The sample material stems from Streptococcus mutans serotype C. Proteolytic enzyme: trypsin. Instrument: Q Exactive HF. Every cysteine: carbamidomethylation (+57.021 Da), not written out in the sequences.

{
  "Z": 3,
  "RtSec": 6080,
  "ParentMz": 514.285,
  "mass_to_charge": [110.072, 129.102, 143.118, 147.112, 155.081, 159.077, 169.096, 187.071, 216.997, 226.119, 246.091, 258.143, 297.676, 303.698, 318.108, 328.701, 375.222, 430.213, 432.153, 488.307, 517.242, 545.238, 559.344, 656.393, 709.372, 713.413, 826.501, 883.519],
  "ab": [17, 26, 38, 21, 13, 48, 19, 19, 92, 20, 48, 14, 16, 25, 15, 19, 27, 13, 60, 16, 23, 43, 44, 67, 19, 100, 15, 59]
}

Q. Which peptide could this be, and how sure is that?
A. DAMNIIGLGPAIVEK
Estimated probability: 99%

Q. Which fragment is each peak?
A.
* 713.413 = y7
* 656.393 = y6
* 432.153 = b4
* 883.519 = y9
* 159.077 = a2
* 246.091 = MN internal
* 559.344 = y5
* 545.238 = b5
* 375.222 = y3
* 129.102 = y1-H2O
* 517.242 = a5
* 147.112 = y1
* 226.119 = GPA internal
* 169.096 = PA internal
* 187.071 = b2
* 328.701 = y6(2+)
* 488.307 = y4
* 826.501 = y8
* 318.108 = b3
* 258.143 = y2-H2O
* 155.081 = GP internal
* 430.213 = AMNI internal